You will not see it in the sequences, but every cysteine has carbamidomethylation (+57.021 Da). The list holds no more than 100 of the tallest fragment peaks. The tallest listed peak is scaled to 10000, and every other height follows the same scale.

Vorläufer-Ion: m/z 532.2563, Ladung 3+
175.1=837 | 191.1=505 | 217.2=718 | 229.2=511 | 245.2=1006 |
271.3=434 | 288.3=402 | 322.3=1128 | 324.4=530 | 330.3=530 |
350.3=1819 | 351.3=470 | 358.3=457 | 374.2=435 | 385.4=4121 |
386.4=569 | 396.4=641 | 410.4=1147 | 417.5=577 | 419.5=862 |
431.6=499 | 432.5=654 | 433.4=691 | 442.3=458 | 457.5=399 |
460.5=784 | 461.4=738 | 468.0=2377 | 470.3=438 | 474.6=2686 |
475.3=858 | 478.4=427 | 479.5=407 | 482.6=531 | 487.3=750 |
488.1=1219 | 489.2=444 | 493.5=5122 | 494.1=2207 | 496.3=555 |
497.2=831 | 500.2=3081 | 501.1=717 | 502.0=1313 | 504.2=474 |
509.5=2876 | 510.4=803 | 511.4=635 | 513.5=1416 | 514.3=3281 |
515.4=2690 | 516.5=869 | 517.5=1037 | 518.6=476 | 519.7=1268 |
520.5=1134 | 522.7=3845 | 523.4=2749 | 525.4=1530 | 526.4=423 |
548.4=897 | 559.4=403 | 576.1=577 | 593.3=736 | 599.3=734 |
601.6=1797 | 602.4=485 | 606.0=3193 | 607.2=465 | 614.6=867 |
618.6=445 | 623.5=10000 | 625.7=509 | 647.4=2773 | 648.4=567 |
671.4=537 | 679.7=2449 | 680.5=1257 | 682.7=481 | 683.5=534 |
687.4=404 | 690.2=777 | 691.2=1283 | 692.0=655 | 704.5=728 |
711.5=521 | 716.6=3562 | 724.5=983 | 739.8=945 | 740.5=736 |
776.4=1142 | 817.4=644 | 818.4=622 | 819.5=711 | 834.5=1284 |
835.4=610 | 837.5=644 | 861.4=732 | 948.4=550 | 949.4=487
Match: YWKDPEEFDPLR
Est. probability: 99%
Modifications: none | Theoretical neutral mass: 1593.7464 Da | Matched intensity: 34% | Cleavages seen: 10 of 11 | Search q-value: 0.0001 | Precursor neutral mass: 1593.747 Da | Order taken from the database: P5-E6
Marked peaks: 175.1 is y1 | 288.3 is y2 | 322.3 is a2 | 350.3 is b2 | 351.3 is b2+i | 385.4 is y3 | 386.4 is y3+i | 410.4 is b6²⁺ | 478.4 is b3 | 500.2 is y4 | 501.1 is y4+i | 502.0 is y8²⁺ | 548.4 is b8²⁺ | 593.3 is b4 | 606.0 is b9²⁺ | 614.6 is y10-H2O²⁺ | 623.5 is y10²⁺ | 647.4 is y5 | 648.4 is y5+i | 716.6 is y11²⁺ | 776.4 is y6 | 819.5 is b6 | 948.4 is b7

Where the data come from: The sample originates from Magallana gigas. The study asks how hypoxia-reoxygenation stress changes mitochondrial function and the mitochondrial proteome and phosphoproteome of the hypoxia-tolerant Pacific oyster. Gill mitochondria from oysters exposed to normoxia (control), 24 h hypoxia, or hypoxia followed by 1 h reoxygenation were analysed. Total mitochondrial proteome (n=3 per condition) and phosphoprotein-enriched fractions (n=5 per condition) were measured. Sample conditions: material: gill mitochondria; extract: phosphoprotein-enriched mitochondrial proteins. Proteolysis was carried out with trypsin. Fragment ions were generated by CID. Fragment m/z values are accurate only to about 0.5.